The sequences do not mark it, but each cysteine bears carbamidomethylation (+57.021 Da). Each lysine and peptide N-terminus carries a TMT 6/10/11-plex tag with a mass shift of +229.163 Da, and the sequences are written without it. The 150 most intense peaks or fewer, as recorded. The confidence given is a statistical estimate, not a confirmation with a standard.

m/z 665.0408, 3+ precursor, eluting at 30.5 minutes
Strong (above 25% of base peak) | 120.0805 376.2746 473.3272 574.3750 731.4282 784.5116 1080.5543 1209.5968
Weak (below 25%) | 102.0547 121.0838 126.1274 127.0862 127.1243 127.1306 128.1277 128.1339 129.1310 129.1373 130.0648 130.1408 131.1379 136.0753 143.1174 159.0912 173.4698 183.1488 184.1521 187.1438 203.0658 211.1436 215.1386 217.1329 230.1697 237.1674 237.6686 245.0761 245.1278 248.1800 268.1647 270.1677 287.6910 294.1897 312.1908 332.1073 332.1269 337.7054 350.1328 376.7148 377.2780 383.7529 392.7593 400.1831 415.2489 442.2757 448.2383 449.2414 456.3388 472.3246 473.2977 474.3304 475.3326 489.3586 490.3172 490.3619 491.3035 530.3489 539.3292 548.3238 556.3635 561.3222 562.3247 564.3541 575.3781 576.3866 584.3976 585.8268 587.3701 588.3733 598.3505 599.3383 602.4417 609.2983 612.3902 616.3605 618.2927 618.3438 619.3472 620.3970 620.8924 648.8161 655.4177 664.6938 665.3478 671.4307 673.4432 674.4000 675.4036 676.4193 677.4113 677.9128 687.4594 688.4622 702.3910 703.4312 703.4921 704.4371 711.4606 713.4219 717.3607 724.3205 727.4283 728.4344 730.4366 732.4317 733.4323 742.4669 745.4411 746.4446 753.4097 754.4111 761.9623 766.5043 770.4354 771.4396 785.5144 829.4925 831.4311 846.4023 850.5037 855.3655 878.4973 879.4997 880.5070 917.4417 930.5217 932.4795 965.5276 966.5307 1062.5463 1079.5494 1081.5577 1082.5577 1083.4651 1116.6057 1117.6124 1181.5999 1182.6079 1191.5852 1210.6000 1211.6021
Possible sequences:
* W(diox)IGLFSDEPITPK - fairly high, 90%
Modified residues: dioxidation on W1
Formula: C88[13C]8H147N17[15N]2O26
Mass error: +1.6 ppm
Intensity explained: 70%
Bonds covered: 12 of 12
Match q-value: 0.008
Source protein: Saccharopine dehydrogenase [NADP(+), L-glutamate-forming] (CTHT_0065790, G0SGC1)
Location: 324-336
Measured neutral mass: 1992.101 Da
Residues whose order the peaks leave open: none
Ions assigned: 102.0547 imm E, 120.0805 imm F, 121.0838 imm F M+1, 126.1274 reporter ion, 127.1243 reporter ion, 127.1306 reporter ion, 128.1277 reporter ion, 128.1339 reporter ion, 129.1310 reporter ion, 129.1373 reporter ion, 130.1408 reporter ion, 131.1379 reporter ion, 159.0912 imm W, 183.1488 int. PI-CO, 184.1521 int. PI-CO M+1, 187.1438 int. IT-CO, 203.0658 int. SD, 211.1436 int. PI, 215.1386 int. IT, 230.1697 tag ion, 237.1674 y2++, 237.6686 y2++ M+1, 245.0761 int. DE, 287.6910 y3++, 312.1908 int. PIT, 332.1073 int. SDE, 350.1328 int. FSD, 376.2746 y1, 377.2780 y1 M+1, 383.7529 y5-H2O++, 392.7593 y5++, 448.2383 b1, 449.2414 b1 M+1, 473.3272 y2, 474.3304 y2 M+1, 475.3326 y2 M+2, 556.3635 y3-H2O, 561.3222 b2, 562.3247 b2 M+1, 574.3750 y3, 575.3781 y3 M+1, 576.3866 y3 M+2, 618.3438 b3, 619.3472 b3 M+1, 687.4594 y4, 688.4622 y4 M+1, 703.4312 a4, 704.4371 a4 M+1, 713.4219 b4-H2O, 731.4282 b4, 732.4317 b4 M+1, 733.4323 b4 M+2, 766.5043 y5-H2O, 784.5116 y5, 785.5144 y5 M+1, 850.5037 a5, 878.4973 b5, 879.4997 b5 M+1, 880.5070 b5 M+2, 965.5276 b6, 966.5307 b6 M+1, 1062.5463 b7-H2O, 1080.5543 b7, 1081.5577 b7 M+1, 1082.5577 b7 M+2, 1181.5999 a8, 1182.6079 a8 M+1, 1191.5852 b8-H2O, 1209.5968 b8, 1210.6000 b8 M+1, 1211.6021 b8 M+2

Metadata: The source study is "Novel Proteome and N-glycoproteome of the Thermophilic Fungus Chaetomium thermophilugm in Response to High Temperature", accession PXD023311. Sample origin: Thermochaetoides thermophila. Sample conditions: strain: CGMCC 3.17990; material: mycelium; medium: CCM medium; time: 3 days growth; temperature: 30, 50 and 55 °C mixed in one TMT set; fraction: 8. The peptides result from digestion with trypsin. MS2 spectra: HCD, acquired on Q Exactive Plus.